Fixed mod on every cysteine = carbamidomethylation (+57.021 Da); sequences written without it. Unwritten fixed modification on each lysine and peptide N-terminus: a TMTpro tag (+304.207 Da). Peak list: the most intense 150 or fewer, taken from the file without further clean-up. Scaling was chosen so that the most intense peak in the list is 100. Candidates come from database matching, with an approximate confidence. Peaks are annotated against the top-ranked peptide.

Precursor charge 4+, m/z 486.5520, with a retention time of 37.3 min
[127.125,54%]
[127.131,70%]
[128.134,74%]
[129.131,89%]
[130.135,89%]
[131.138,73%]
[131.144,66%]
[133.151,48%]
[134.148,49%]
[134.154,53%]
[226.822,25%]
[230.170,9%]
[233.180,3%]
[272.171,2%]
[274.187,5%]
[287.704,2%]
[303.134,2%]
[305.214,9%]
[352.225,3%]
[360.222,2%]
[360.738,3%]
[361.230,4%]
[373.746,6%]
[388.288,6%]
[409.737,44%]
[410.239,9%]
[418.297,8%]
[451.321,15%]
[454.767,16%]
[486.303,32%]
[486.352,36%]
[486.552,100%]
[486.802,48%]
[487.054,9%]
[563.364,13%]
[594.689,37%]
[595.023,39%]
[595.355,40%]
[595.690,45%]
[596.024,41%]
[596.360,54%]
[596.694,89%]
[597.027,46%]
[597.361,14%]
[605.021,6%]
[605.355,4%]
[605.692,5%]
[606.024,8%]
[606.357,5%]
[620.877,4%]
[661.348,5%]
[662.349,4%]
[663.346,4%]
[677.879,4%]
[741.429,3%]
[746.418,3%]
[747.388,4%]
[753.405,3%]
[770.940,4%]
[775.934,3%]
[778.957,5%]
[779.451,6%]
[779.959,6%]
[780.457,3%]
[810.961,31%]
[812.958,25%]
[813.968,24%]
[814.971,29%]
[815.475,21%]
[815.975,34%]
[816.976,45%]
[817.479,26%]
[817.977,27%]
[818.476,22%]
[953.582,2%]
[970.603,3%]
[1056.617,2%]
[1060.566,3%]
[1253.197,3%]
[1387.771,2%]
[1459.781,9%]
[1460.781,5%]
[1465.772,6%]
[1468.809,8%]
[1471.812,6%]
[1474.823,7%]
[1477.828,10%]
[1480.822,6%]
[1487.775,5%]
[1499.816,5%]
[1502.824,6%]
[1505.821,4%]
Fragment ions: 451.321 = y1, 563.364 = y4 2+, 620.877 = y5 2+, 418.297 = b1, 287.704 = b2 2+, 352.225 = b3 2+, 409.737 = b4 2+, 1060.566 = b6, 486.552 = prec 4+, 305.214 = whole tag, 127.125 = reporter ion, 127.131 = reporter ion, 128.134 = reporter ion, 129.131 = reporter ion, 130.135 = reporter ion, 131.138 = reporter ion, 131.144 = reporter ion, 133.151 = reporter ion, 134.148 = reporter ion, 134.154 = reporter ion, 410.239 = b4 2+ M+1, 486.802 = prec 4+ M+1, 487.054 = prec 4+ M+2
Candidates, best first:
1) LREDQNKK (90%)
Modifications: only the fixed ones; Matched intensity: 48%; Cleavages seen: 6 of 7; Organism: Bdellovibrio bacteriovorus

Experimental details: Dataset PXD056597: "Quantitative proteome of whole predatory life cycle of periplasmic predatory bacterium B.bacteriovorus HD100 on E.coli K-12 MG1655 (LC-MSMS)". The biological material was derived from Bdellovibrio bacteriovorus HD100. The sample: strain: HD100 and K-12 MG1655; material: cell pellet; genotype: wild type; medium: Ca/HEPES buffer. Enzymatic digestion was performed using trypsin. The experiment used Orbitrap Fusion Lumos as its mass spectrometer.